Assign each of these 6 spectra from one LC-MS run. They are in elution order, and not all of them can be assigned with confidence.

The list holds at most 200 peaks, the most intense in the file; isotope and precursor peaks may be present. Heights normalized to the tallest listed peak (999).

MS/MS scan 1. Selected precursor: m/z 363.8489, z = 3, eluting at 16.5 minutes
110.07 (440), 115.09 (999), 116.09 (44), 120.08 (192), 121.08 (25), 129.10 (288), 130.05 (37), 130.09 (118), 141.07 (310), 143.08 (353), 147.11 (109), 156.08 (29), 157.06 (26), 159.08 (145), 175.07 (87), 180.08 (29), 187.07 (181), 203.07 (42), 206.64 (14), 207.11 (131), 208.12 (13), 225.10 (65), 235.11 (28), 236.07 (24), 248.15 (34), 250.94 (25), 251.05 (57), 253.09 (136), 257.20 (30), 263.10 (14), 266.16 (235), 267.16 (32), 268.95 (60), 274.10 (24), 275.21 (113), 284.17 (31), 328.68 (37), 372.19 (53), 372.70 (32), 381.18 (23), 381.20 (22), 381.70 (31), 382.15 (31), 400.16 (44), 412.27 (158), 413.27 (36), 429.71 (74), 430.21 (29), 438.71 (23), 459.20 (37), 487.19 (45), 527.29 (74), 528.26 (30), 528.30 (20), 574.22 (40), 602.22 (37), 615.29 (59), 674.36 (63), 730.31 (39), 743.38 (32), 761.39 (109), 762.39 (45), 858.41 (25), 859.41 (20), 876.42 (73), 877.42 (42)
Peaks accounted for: imm(H) 110.07, a2 115.09, a2 13C 116.09, imm(F) 120.08, imm(F) 13C 121.08, y1-H2O 129.10, y1-NH3 130.09, b2 143.08, y1 147.11, int AD-CO 159.08, int DS-CO 175.07, int AD 187.07, int DS 203.07, y3 2+ 206.64, int SF-CO 207.11, int SF-CO 13C 208.12, int DH-CO 225.10, int SF 235.11, int DH 253.09, y2-H2O 257.20, int FD 263.10, int HK 266.16, int HK 13C 267.16, int ADS 274.10, y2 275.21, y5-H2O 2+ 328.68, y6-H2O 2+ 372.19, y6-H2O 2+ 13C 372.70, int DHK 381.18, y6 2+ 381.20, int FDH 400.16, y3 412.27, y3 13C 413.27, y7-H2O 2+ 429.71, y7-H2O 2+ 13C 430.21, y7 2+ 438.71, int SFDH 487.19, y4 527.29, int FDHK 528.26, y4 13C 528.30, y5 674.36, y6-H2O 743.38, y6 761.39, y6 13C 762.39, y7-H2O 858.41, y7-H2O 13C 859.41, y7 876.42, y7 13C 877.42
Suggested sequence: AAADSFDHKK [99%]
Theoretical neutral mass: 1088.5251 Da | Precursor mass error: -0.2 ppm | Explained intensity: 84% | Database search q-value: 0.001 | Precursor neutral mass: 1088.525 Da | Termini: one end was not made by the enzyme

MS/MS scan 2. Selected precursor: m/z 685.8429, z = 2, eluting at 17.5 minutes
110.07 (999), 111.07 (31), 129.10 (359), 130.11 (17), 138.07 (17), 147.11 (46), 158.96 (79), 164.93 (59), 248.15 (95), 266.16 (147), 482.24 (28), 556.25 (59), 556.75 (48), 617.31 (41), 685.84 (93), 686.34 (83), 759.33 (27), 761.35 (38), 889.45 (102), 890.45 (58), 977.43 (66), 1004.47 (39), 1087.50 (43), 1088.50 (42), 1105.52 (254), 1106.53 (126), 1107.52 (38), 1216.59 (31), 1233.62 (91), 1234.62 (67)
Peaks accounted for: imm(H) 110.07, imm(H) 13C 111.07, y1-H2O 129.10, y1-H2O 13C 130.11, y1 147.11, b2-H2O 248.15, b2 266.16, b4 482.24, b9 2+ 556.25, b9 2+ 13C 556.75, y10 2+ 617.31, p 2+ 685.84, p 2+ 13C 686.34, y6-NH3 759.33, y7 889.45, y7 13C 890.45, y8 1004.47, y9-H2O 1087.50, y9-H2O 13C 1088.50, y9 1105.52, y9 13C 1106.53, y9 13C2 1107.52, y10-NH3 1216.59, y10 1233.62, y10 13C 1234.62
Suggested sequence: HKTDLNHENLK and a sodium ion in place of a proton (+21.982 Da), position not fixed by the fragments [90%]
Precursor neutral mass: 1369.671 Da

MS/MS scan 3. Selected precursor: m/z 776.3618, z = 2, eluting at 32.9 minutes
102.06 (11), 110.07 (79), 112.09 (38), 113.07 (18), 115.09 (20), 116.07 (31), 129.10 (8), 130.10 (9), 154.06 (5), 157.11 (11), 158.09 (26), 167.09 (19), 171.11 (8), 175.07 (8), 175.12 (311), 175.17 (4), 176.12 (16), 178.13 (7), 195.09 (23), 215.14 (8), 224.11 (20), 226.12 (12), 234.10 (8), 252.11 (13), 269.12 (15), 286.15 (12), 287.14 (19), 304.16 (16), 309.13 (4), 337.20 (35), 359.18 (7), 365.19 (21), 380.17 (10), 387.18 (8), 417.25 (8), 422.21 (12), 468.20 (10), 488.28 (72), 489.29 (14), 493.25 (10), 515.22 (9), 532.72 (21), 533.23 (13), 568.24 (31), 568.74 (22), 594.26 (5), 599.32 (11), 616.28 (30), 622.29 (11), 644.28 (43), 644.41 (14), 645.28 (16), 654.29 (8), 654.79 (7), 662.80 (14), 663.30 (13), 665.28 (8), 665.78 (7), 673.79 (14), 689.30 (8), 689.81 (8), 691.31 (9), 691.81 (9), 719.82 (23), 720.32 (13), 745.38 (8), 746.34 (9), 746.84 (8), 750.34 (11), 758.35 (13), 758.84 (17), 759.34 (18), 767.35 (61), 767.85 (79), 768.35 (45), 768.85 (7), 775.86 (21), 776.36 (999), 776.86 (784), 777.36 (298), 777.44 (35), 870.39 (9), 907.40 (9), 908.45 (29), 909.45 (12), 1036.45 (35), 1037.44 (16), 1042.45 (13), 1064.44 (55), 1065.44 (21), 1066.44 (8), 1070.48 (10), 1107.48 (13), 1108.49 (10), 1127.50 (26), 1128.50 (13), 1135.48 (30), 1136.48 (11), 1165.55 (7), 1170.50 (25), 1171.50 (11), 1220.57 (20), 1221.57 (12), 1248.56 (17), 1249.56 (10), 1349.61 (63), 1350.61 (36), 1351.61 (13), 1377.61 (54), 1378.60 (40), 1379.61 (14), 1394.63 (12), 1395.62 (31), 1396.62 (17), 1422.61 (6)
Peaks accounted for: imm(E) 102.06, imm(H) 110.07, imm(R-NH3) 112.09, y1-H2O 157.11, y1-NH3 158.09, int GH-CO 167.09, b2 171.11, y1 175.12, y1 13C 176.12, int GH 195.09, int GGH 252.11, y2-H2O 286.15, y2-NH3 287.14, y2 304.16, int GGHG 309.13, a4 337.20, b4 365.19, y3 417.25, b5 422.21, b10 2+ 468.20, y4 488.28, y4 13C 489.29, b6 493.25, b11 2+ 532.72, b11 2+ 13C 533.23, b12 2+ 568.24, b12 2+ 13C 568.74, y11 2+ 594.26, y5-H2O 599.32, a7 616.28, b7 644.28, b7 13C 645.28, y12-NH3 2+ 654.29, y12-NH3 2+ 13C 654.79, y12 2+ 662.80, y12 2+ 13C 663.30, b14 2+ 689.30, b14 2+ 13C 689.81, y13 2+ 691.31, y13 2+ 13C 691.81, y14 2+ 719.82, y14 2+ 13C 720.32, y7 745.38, p-H2O 2+ 767.35, p-NH3 2+ 767.85, p-NH3 2+ 13C 768.35, p-NH3 2+ 13C2 768.85, p 2+ 776.36, p 2+ 13C 776.86, p 2+ 13C2 777.36, y8 908.45, y8 13C 909.45, a11 1036.45, a11 13C 1037.44, y9-NH3 1042.45, b11 1064.44, b11 13C 1065.44, b11 13C2 1066.44, a12 1107.48, a12 13C 1108.49, b12 1135.48, b12 13C 1136.48, y11-NH3 1170.50, y11-NH3 13C 1171.50, a13 1220.57, a13 13C 1221.57, b13 1248.56, b13 13C 1249.56, a14 1349.61, a14 13C 1350.61, a14 13C2 1351.61, b14 1377.61, b14 13C 1378.60, b14 13C2 1379.61
Suggested sequence: IGGHGAEYGAEALER + a sodium ion in place of a proton (+21.982 Da) (site open) [90%]
Precursor neutral mass: 1550.709 Da

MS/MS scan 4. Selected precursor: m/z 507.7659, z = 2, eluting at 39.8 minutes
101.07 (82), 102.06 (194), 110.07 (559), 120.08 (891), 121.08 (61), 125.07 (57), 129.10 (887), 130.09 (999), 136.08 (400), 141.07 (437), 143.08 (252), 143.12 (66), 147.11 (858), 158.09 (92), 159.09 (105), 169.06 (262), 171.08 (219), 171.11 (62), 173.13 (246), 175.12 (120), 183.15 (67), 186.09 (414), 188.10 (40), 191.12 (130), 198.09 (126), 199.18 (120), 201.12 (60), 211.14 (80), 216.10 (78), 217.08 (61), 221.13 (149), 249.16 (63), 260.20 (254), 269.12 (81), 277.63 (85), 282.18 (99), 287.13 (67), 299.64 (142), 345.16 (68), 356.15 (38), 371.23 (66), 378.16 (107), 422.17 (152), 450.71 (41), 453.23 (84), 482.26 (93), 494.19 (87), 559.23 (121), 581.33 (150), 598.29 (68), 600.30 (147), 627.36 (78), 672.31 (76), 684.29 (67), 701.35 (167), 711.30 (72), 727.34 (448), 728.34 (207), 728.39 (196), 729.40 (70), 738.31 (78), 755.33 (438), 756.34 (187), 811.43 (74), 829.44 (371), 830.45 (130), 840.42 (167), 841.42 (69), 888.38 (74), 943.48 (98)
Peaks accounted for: imm(F) 120.08, imm(F) 13C 121.08, y1-H2O 129.10, y1-NH3 130.09, int VA-CO 143.12, y1 147.11, a2 158.09, b2-NH3 169.06, int VA 171.11, b2 186.09, int NT-CO 188.10, int NT-H2O 198.09, int NT 216.10, y2 260.20, b3-H2O 269.12, b3 287.13, y4 482.26, y5 581.33, a7 727.34, a7 13C 728.34, y6 728.39, y6 13C 729.40, b7-NH3 738.31, b7 755.33, b7 13C 756.34, y7-H2O 811.43, y7 829.44, y7 13C 830.45, y8 943.48
Suggested sequence: ANTFVAELK, carrying a sodium ion in place of a proton (+21.982 Da) at an undetermined site [90%]
Precursor neutral mass: 1013.517 Da

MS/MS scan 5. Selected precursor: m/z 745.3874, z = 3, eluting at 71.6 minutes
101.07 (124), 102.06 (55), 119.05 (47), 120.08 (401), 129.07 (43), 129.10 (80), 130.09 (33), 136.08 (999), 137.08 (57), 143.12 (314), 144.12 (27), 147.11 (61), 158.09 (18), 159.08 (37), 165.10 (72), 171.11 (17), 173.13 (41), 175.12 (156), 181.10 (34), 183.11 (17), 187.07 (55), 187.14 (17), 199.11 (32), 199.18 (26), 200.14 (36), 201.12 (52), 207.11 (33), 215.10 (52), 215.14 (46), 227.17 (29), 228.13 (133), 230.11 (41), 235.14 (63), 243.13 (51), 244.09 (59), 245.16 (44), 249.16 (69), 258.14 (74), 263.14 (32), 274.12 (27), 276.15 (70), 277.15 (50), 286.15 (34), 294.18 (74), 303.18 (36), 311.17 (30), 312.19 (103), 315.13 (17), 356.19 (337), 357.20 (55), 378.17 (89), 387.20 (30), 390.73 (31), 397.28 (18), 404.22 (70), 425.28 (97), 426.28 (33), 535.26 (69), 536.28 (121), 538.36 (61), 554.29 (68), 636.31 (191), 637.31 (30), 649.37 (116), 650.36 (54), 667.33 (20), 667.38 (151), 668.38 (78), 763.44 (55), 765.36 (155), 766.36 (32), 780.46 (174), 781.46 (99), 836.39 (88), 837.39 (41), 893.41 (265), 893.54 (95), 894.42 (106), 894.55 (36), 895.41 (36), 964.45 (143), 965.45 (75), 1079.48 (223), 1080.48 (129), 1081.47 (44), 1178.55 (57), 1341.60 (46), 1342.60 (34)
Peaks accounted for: imm(Q) 101.07, imm(E) 102.06, int AG 129.07, imm(Y) 136.08, imm(Y) 13C 137.08, a1 143.12, a1 13C 144.12, y1-NH3 158.09, int DA-CO 159.08, b1 171.11, y1 175.12, int PT-H2O 181.10, int DA 187.07, int TL-CO 187.14, int PT 199.11, int LL-CO 199.18, a2 200.14, int VD 215.10, int TL 215.14, int LL 227.17, b2 228.13, int TQ 230.11, int YV-CO 235.14, int DAG 244.09, int LY-CO 249.16, int YV 263.14, int LY 277.15, y2-NH3 286.15, int PTL-H2O 294.18, y2 303.18, int PTL 312.19, int DAGA 315.13, b3 356.19, b3 13C 357.20, int YVD 378.17, y3-NH3 387.20, y3 404.22, int PTLL 425.28, int PTLL 13C 426.28, y4 535.26, b5-H2O 536.28, int PTLLL 538.36, b5 554.29, y5 636.31, y5 13C 637.31, b6-H2O 649.37, b6-H2O 13C 650.36, b6 667.38, b6 13C 668.38, b7-NH3 763.44, y6 765.36, y6 13C 766.36, b7 780.46, b7 13C 781.46, y7 836.39, y7 13C 837.39, y8 893.41, b8 893.54, y8 13C 894.42, b8 13C 894.55, y8 13C2 895.41, y9 964.45, y9 13C 965.45, y10 1079.48, y10 13C 1080.48, y10 13C2 1081.47, y11 1178.55, y12 1341.60, y12 13C 1342.60
Suggested sequence: (cam)-IGQPTLLLYVDAGAETMTQR [85%]
Theoretical neutral mass: 2233.1413 Da | Precursor mass error: -0.4 ppm | Explained intensity: 84% | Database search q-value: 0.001 | Precursor neutral mass: 2233.140 Da

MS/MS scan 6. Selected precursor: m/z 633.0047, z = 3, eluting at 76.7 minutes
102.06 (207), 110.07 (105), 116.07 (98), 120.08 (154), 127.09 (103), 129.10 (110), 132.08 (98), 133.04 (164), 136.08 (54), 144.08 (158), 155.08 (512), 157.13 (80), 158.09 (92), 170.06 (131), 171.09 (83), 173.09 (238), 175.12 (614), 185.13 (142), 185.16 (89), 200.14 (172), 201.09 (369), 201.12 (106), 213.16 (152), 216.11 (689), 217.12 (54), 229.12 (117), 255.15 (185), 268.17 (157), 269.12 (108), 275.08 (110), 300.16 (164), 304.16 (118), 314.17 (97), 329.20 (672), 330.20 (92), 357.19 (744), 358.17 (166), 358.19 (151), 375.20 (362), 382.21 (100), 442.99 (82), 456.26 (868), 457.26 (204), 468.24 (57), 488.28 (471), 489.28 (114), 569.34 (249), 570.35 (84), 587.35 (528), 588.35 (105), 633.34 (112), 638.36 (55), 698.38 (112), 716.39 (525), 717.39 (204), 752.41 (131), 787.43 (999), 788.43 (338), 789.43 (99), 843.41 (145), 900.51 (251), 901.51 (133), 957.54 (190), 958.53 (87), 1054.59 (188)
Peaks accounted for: imm(E) 102.06, int PG-CO 127.09, imm(C(cam)) 133.04, int PG 155.08, int LA-CO 157.13, y1-NH3 158.09, int AE-CO 173.09, y1 175.12, int LA 185.13, int LV-CO 185.16, int AE 201.09, int EV-CO 201.12, int LV 213.16, a1 216.11, a1 13C 217.12, int EV 229.12, int PGL 268.17, int NPG 269.12, int C(cam)N 275.08, int AEV 300.16, y2 304.16, int LAE 314.17, a2 329.20, a2 13C 330.20, b2 357.19, y3-NH3 358.17, b2 13C 358.19, y3 375.20, int NPGL 382.21, b3 456.26, b3 13C 457.26, int PGLAE 468.24, y4 488.28, y4 13C 489.28, b4 569.34, b4 13C 570.35, y5 587.35, y5 13C 588.35, y6-H2O 698.38, y6 716.39, y6 13C 717.39, y7 787.43, y7 13C 788.43, y7 13C2 789.43, b6 843.41, y8 900.51, y8 13C 901.51, y9 957.54, y9 13C 958.53, y10 1054.59
Suggested sequence: (cam)-WLVLC(cam)NPGLAEVIAER [70%]
Precursor neutral mass: 1895.992 Da

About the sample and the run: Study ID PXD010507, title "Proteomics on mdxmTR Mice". The sample was taken from Mus musculus. Conditions of this sample: strain: mdxmTR; material: skeletal muscle. Protease used: trypsin. The instrument in this experiment was Q Exactive.